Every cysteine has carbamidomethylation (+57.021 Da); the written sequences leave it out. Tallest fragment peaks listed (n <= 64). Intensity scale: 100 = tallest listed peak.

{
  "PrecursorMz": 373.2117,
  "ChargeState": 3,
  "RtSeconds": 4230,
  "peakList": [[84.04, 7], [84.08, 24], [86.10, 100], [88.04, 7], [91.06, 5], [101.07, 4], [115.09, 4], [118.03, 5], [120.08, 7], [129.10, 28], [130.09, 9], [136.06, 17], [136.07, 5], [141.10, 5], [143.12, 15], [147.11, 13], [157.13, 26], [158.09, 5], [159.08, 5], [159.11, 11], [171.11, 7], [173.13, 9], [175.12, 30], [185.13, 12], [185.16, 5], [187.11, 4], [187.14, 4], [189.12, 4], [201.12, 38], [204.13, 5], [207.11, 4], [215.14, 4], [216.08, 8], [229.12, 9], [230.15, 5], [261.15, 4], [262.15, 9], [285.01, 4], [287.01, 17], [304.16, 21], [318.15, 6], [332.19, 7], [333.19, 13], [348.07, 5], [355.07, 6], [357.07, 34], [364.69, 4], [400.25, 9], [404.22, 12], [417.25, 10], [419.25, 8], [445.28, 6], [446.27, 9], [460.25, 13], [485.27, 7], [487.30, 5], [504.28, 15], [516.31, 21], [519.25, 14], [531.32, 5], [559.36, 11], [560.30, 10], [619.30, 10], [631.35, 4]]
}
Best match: TKVAVDSIER
Chance of being right: 99%
PTMs: none
Formula: C47H84N14O17
Explained intensity: 32%
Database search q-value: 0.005
Order not shown by the fragments: T1-K2, V3-A4
Matched peaks: 175.12 is y1; 304.16 is y2; 417.25 is y3; 504.28 is y4; 619.30 is y5; 230.15 is b2; 400.25 is b4; 158.09 is y1-NH3; 84.04 is E-H2O immonium; 84.08 is K-NH3 immonium; 86.10 is L/I immonium; 88.04 is D immonium

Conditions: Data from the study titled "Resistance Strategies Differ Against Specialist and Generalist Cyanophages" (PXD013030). The sample: organism: Synechococcus; treatment: cyanophage infection. Protease used: trypsin. Fragmentation: HCD; instrument: Q Exactive.